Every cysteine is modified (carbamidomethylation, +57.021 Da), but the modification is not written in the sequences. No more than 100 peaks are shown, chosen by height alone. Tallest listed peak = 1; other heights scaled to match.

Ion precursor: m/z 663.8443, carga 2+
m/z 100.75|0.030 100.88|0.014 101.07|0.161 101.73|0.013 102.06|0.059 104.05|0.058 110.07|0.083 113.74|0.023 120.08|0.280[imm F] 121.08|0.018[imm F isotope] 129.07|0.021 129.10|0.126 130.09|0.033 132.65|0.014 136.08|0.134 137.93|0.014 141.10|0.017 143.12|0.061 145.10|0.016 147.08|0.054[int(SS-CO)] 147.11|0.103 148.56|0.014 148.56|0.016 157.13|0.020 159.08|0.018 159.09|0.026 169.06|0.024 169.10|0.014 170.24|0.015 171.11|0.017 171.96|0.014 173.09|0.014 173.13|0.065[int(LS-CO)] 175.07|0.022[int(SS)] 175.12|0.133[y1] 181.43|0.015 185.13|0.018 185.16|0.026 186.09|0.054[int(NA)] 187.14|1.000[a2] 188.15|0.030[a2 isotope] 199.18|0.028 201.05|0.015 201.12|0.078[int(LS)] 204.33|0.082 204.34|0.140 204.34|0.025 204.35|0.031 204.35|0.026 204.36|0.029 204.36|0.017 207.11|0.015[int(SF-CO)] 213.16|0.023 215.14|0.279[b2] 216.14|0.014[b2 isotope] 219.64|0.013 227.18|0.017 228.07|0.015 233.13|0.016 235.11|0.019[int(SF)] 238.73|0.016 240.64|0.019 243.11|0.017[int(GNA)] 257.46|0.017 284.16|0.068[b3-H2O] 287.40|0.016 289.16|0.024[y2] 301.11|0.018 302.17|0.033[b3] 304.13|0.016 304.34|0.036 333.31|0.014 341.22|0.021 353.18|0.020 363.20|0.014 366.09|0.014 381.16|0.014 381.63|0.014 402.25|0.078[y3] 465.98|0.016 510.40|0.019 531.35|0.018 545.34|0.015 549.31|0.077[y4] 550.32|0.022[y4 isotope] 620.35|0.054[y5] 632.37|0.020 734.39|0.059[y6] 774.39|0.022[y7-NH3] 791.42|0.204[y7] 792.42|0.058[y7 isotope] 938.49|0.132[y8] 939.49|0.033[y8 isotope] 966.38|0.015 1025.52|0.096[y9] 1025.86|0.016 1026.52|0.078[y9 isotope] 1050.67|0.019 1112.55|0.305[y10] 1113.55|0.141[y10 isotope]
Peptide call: TLSSFGNAFLNR - 99%
Modifications: none | Formula: C59H91N17O18 | Explained intensity: 63% | Bond coverage: 10 of 11 | Residues the ladder does not order: T1-L2

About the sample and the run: Digestion was done with trypsin. Spectrometer: Q Exactive.